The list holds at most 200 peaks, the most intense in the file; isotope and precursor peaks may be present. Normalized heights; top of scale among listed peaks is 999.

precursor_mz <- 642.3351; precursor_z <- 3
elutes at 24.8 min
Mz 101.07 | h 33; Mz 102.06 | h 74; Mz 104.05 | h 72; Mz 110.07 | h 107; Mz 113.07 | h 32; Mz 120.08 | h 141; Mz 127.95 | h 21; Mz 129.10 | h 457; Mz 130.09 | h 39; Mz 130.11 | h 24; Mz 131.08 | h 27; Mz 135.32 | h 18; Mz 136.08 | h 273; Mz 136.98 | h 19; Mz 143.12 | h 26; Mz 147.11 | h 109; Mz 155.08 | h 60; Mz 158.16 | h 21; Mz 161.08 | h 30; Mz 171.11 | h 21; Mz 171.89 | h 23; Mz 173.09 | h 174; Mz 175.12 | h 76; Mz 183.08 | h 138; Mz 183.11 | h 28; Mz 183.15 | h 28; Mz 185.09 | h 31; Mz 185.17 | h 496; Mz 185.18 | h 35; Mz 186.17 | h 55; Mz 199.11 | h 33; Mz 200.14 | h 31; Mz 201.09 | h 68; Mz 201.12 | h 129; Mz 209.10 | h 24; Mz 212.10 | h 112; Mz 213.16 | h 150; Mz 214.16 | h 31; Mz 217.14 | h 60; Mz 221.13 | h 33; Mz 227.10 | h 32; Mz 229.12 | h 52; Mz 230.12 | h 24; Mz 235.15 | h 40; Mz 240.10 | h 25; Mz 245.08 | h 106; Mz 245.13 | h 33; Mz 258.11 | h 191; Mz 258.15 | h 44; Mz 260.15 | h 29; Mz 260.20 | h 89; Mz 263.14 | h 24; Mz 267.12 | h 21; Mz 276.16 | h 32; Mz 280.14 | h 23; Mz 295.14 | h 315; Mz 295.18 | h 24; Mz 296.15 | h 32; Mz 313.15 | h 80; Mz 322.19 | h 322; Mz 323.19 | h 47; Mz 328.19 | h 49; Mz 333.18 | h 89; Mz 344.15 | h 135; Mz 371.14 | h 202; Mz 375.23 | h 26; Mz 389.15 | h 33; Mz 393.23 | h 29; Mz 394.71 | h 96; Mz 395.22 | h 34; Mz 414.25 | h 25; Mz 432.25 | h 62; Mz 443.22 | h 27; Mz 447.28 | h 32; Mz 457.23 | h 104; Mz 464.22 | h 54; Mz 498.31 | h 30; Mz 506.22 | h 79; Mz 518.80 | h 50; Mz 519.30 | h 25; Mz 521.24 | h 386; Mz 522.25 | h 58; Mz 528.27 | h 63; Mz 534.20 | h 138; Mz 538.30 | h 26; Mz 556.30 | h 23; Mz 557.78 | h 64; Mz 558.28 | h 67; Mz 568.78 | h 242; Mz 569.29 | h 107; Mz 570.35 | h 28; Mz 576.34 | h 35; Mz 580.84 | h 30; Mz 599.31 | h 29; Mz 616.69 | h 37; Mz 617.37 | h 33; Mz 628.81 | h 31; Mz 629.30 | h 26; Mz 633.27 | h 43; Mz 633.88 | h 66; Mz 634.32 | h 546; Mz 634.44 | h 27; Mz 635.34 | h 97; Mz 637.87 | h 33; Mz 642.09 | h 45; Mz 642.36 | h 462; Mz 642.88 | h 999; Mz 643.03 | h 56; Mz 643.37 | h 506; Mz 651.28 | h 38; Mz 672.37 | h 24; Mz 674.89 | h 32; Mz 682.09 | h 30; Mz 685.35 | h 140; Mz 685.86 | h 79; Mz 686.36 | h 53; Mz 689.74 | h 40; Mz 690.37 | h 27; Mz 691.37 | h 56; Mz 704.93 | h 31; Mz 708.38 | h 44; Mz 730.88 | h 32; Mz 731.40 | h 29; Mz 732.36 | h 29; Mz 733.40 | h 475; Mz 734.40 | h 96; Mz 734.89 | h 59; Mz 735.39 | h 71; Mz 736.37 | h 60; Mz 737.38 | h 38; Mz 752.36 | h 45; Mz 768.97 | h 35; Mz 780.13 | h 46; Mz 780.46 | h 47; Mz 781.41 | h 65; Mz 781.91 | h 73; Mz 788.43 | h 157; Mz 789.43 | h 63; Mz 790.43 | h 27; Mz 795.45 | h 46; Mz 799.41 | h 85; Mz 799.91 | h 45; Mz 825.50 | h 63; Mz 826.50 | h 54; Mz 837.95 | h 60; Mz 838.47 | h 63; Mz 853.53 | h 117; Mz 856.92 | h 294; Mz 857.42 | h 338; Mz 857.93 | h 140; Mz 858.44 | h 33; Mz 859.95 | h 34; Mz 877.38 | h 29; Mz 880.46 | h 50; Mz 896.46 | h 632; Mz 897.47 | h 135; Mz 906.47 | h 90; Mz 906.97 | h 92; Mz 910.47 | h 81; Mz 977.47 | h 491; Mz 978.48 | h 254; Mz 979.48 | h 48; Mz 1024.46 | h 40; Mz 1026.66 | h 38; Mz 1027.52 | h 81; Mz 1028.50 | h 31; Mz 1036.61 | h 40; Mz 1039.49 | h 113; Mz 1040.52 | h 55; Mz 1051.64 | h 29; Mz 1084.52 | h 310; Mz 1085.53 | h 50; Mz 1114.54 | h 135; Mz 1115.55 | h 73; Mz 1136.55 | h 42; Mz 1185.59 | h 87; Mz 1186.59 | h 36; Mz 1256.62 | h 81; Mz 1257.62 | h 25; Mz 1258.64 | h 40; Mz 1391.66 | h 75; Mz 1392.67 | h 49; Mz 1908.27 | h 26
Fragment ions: 175.12 is y1, 322.19 is y2, 752.36 is y6, 977.47 is y8, 1114.54 is y9, 557.78 is y9++, 1256.62 is y11, 628.81 is y11++, 685.35 is y12++, 799.41 is y14++, 856.92 is y15++, 213.16 is b2, 328.19 is b3, 457.23 is b4, 556.30 is b5, 736.37 is b14-NH3++, 185.17 is a2, 280.14 is int AAH, 295.14 is int PQS-H2O, 313.15 is int PQS, 344.15 is int VDE, 393.23 is int LAAH, 443.22 is int VDEV, 101.07 is imm Q, 102.06 is imm E, 110.07 is imm H, 120.08 is imm F, 186.17 is a2 isotope, 214.16 is b2 isotope, 296.15 is int PQS-H2O isotope, 323.19 is y2 isotope, 558.28 is y9++ isotope, 799.91 is y14++ isotope, 857.42 is y15++ isotope, 857.93 is y15++ 2nd isotope, 978.48 is y8 isotope, 979.48 is y8 2nd isotope, 1257.62 is y11 isotope
Possible peptides:
1. IVDEVLAAHPQSVEDFR (very high, 99%)
Modified residues: none | Formula: C85H133N23O28 | Calculated mass: 1923.9690 Da | Explained intensity: 27% | Backbone bonds with an ion: 10 of 16 | Protein's organism: Acididesulfobacillus acetoxydans | Order not fixed by the main ion series: I1-V2, P10-Q11, S12-D15

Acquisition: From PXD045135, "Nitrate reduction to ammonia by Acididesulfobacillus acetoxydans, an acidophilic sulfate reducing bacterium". This sample is of Acididesulfobacillus acetoxydans origin. Digestion protease: trypsin. Mass spectrometer Orbitrap Exploris 480, fragmentation HCD.